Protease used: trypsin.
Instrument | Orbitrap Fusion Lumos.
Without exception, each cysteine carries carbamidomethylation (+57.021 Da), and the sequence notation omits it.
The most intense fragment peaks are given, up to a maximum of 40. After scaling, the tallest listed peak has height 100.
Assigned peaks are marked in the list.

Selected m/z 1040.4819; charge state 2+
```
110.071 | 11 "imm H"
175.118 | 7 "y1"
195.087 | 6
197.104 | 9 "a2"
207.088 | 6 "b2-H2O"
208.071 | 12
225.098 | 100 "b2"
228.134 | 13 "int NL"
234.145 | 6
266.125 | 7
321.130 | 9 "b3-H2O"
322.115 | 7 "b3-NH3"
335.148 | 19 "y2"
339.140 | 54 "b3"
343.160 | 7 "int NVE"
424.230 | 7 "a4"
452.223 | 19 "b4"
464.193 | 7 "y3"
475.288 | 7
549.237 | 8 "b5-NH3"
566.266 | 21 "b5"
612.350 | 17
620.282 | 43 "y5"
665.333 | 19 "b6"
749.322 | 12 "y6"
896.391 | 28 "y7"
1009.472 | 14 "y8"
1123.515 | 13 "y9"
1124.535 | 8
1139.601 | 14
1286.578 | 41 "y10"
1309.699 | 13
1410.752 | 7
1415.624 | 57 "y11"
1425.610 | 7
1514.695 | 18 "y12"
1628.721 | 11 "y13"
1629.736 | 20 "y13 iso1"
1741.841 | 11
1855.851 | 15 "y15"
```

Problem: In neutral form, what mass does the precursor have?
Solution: From (m/z − 1.00728) × 2 we get 2078.949 Da.

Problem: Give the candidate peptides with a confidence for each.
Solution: SHNLNVEYNIFEGVECR (0.99)

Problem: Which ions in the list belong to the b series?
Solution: b2, b3, b4, b5 and b6.

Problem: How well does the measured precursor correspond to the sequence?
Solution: The error is +0.6 ppm relative to the theoretical m/z of 1040.4813.

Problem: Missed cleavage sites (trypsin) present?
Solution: Missed cleavages: none.